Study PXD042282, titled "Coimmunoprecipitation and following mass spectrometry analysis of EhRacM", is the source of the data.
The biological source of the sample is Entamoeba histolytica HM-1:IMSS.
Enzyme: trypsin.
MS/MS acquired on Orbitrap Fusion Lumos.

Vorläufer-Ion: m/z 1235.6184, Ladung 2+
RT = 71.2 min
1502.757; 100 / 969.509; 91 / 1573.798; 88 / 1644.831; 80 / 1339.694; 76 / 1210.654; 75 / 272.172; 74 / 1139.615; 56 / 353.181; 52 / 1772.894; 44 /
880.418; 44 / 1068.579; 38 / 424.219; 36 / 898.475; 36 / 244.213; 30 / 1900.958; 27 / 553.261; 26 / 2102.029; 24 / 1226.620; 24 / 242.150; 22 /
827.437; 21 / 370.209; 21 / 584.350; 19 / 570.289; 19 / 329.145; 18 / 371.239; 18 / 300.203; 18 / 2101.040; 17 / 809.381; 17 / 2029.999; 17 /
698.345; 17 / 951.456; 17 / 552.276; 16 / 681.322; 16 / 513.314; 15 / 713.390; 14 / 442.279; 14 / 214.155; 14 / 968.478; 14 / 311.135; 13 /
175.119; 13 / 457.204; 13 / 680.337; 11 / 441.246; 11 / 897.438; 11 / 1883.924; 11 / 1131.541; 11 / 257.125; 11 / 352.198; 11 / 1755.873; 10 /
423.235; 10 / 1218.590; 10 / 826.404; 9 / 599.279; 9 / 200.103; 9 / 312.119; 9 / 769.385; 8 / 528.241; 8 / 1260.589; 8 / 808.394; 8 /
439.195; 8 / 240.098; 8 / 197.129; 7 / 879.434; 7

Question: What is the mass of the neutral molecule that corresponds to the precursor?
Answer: That works out to 2469.222 Da: (m/z − 1.00728) × 2.

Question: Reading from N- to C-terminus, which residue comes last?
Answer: R, arginine.

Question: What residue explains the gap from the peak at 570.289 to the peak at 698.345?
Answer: The residue mass of glutamine (Q) is 128.059, which matches the gap of 128.056.

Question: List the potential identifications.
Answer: QLQAEQQAAYEAAVAANEAAAVPR, 99%

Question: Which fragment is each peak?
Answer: 175.12 (y1), 197.13 (int VP), 200.10 (int QA), 214.16 (a2), 242.15 (b2), 257.13 (int QQ), 272.17 (y2), 311.14 (int QAE-H2O), 329.15 (int QAE), 352.20 (b3-H2O), 353.18 (b3-NH3), 370.21 (b3), 371.24 (y3), 423.24 (b4-H2O), 424.22 (b4-NH3), 441.25 (b4), 442.28 (y4), 457.20 (int QAEQ), 513.31 (y5), 552.28 (b5-H2O), 553.26 (b5-NH3), 570.29 (b5), 584.35 (y6), 680.34 (b6-H2O), 681.32 (b6-NH3), 698.35 (b6), 713.39 (y7), 808.39 (b7-H2O), 809.38 (b7-NH3), 826.40 (b7), 827.44 (y8), 879.43 (b8-H2O), 880.42 (b8-NH3), 897.44 (b8), 898.48 (y9), 951.46 (b9-NH3), 968.48 (b9), 969.51 (y10), 1068.58 (y11), 1131.54 (b10), 1139.62 (y12), 1210.65 (y13), 1226.62 (precursor-H2O++), 1260.59 (b11), 1339.69 (y14), 1502.76 (y15), 1573.80 (y16), 1644.83 (y17), 1755.87 (y18-NH3), 1772.89 (y18), 1883.92 (y19-NH3), 1900.96 (y19), 2030.00 (y20), 2101.04 (y21), 2102.03 (y21 isotope)

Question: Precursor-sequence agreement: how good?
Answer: The mass error is -1.0 ppm, as the calculated m/z is 1235.6197.

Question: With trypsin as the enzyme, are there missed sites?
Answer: No, none.

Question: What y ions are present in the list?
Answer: y1, y2, y3, y4, y5, y6, y7, y8, y9, y10, y11, y12, y13, y14, y15, y16, y17, y18, y19, y20 and y21.